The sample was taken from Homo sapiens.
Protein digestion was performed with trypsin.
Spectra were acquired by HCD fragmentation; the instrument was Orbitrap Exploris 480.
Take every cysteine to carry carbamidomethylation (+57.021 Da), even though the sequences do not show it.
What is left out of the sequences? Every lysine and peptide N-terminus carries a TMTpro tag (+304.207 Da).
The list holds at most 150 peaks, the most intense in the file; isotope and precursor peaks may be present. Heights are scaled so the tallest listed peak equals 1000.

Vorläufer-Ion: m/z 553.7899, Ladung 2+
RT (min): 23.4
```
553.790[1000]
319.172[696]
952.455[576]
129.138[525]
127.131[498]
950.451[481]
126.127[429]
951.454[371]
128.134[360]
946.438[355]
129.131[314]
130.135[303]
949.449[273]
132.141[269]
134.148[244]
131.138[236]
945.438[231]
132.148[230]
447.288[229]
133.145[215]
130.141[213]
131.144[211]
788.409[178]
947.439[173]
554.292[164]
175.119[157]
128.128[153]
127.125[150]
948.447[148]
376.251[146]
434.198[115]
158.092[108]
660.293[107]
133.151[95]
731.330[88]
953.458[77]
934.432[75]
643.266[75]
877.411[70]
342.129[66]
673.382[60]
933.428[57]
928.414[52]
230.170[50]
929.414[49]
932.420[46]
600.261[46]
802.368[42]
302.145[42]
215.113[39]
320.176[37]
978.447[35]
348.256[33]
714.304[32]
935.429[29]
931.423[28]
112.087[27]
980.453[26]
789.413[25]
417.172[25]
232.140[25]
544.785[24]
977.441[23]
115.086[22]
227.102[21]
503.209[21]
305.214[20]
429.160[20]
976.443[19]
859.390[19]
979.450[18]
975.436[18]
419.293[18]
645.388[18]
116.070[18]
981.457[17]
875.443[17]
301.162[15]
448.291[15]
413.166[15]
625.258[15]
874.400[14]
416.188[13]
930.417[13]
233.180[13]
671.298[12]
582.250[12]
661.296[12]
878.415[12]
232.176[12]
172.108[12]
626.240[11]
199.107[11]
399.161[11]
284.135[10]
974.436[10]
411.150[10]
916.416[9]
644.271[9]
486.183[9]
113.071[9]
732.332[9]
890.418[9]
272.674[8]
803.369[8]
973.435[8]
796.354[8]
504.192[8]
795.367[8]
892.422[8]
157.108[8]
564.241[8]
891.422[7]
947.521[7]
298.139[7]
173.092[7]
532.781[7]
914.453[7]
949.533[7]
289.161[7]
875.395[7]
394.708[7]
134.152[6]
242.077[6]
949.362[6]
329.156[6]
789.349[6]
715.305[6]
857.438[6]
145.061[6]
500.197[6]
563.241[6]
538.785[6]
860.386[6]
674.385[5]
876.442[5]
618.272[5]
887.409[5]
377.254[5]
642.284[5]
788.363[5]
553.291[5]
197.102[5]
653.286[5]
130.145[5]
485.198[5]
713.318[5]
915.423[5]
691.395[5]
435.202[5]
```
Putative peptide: AAPEDSGR [0.99]
Modifications: only the fixed ones | Chemical formula: C39[13C]7H76N12[15N]2O17 | Precursor mass error: -3.2 ppm | Explained intensity: 68% | Backbone bonds with an ion: 7 of 7 | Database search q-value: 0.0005 | Protein match: Basement membrane-specific heparan sulfate proteoglycan core protein (HSPG2, P98160) | Order taken from the database: none
Ions assigned: parent 2+ at 553.790 | y3 at 319.172 | tag reporter at 129.138 | tag reporter at 127.131 | tag reporter at 126.127 | tag reporter at 128.134 | tag reporter at 129.131 | tag reporter at 130.135 | tag reporter at 132.141 | tag reporter at 134.148 | tag reporter at 131.138 | tag reporter at 132.148 | b2 at 447.288 | tag reporter at 133.145 | tag reporter at 130.141 | tag reporter at 131.144 | b5 at 788.409 | parent 2+ iso1 at 554.292 | y1 at 175.119 | tag reporter at 128.128 | tag reporter at 127.125 | b1 at 376.251 | y4 at 434.198 | y1-NH3 at 158.092 | y6 at 660.293 | tag reporter at 133.151 | y7 at 731.330 | y6-NH3 at 643.266 | int. PED at 342.129 | b4 at 673.382 | y3-NH3 at 302.145 | y2-NH3 at 215.113 | y3 iso1 at 320.176 | a1 at 348.256 | y7-NH3 at 714.304 | imm. R-NH3 at 112.087 | b5 iso1 at 789.413 | y4-NH3 at 417.172 | y2 at 232.140 | parent-H2O 2+ at 544.785 | int. PE at 227.102 | intact tag at 305.214 | int. PEDS at 429.160 | a2 at 419.293 | a4 at 645.388 | b6 at 875.443 | y3-H2O at 301.162 | b2 iso1 at 448.291 | int. APED at 413.166 | y4-H2O at 416.188 | y6 iso1 at 661.296 | int. PE-CO at 199.107 | y6-NH3 iso1 at 644.271 | int. PEDSG at 486.183 | y7 iso1 at 732.332 | y1-H2O at 157.108 | int. APE at 298.139 | b7-H2O at 914.453 | tag reporter at 134.152 | y7-NH3 iso1 at 715.305 | b6-H2O at 857.438 | int. SG at 145.061 | y5 at 563.241 | b4 iso1 at 674.385 | b6 iso1 at 876.442 | b1 iso1 at 377.254 | y6-H2O at 642.284 | tag reporter at 130.145 | y7-H2O at 713.318 | y4 iso1 at 435.202